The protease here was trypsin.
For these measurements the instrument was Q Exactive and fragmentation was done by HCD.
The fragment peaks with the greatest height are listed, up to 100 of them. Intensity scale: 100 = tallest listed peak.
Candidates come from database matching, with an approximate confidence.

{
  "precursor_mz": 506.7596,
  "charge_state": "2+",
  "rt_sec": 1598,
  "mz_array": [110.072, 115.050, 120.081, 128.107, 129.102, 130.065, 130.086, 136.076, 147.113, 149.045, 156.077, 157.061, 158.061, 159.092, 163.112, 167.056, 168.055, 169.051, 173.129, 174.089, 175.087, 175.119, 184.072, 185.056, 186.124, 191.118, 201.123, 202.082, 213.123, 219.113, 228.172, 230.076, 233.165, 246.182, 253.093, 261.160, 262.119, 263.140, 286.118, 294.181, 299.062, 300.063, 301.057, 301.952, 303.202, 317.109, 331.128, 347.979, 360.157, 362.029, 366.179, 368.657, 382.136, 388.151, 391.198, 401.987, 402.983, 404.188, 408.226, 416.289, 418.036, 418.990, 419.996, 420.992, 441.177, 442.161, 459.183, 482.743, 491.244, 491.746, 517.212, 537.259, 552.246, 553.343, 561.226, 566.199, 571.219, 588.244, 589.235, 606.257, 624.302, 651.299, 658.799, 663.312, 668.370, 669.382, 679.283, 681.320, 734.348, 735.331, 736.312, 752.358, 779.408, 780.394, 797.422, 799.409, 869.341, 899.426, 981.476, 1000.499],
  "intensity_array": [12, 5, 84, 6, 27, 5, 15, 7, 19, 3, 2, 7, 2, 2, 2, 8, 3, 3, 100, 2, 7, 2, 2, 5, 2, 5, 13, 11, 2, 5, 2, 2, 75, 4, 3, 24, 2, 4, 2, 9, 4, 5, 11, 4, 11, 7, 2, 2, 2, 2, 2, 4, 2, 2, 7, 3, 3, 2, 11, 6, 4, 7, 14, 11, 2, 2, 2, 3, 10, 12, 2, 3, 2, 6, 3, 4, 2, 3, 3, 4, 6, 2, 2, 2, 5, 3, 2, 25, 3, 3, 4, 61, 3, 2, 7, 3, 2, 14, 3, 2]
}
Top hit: LFAGSENFK
Posterior probability: 0.99
Could also be: -
PTMs: none | Elemental formula: C47H69N11O14 | Precursor mass error: +2.1 ppm | Bonds covered: 7 of 8 | Precursor neutral mass: 1011.505 Da | Order taken from the database: S5-E6
Peak annotations: 147.113 y1; 294.181 y2; 408.226 y3; 624.302 y5; 681.320 y6; 752.358 y7; 899.426 y8; 261.160 b2; 129.102 y1-H2O; 130.086 y1-NH3; 391.198 y3-NH3; 663.312 y6-H2O; 734.348 y7-H2O; 735.331 y7-NH3; 233.165 a2; 191.118 internal FA-CO; 219.113 internal FA; 262.119 internal NF; 120.081 imm F